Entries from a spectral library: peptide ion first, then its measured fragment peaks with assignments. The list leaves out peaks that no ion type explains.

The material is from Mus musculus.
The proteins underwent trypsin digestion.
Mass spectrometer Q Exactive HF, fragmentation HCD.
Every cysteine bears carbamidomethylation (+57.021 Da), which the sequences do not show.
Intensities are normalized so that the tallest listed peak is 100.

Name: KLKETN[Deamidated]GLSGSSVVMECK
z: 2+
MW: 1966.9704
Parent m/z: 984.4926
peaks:
m/z=242.1865, rel=22, assignment=b2;
m/z=307.1429, rel=71, assignment=y2;
m/z=370.2815, rel=18, assignment=b3;
m/z=418.1741, rel=16, assignment=y3-H2O;
m/z=436.1832, rel=23, assignment=y3;
m/z=481.3095, rel=26, assignment=b4-H2O;
m/z=567.2240, rel=48, assignment=y4;
m/z=600.3721, rel=15, assignment=b5;
m/z=666.2954, rel=39, assignment=y5;
m/z=715.3945, rel=63, assignment=b6;
m/z=863.9012, rel=33, assignment=y16++;
m/z=885.4890, rel=22, assignment=b8;
m/z=972.5264, rel=17, assignment=b9;
m/z=975.4850, rel=26, assignment=precursor-H2O++;
m/z=996.4612, rel=16, assignment=y9;
m/z=1083.4661, rel=25, assignment=y10;
m/z=1253.5693, rel=100, assignment=y12;
m/z=1368.6204, rel=27, assignment=y13;
m/z=1401.7572, rel=35, assignment=b14;
m/z=1469.6693, rel=25, assignment=y14;
m/z=1598.6935, rel=18, assignment=y15;
m/z=1661.8196, rel=16, assignment=b16
Estimated confidence: high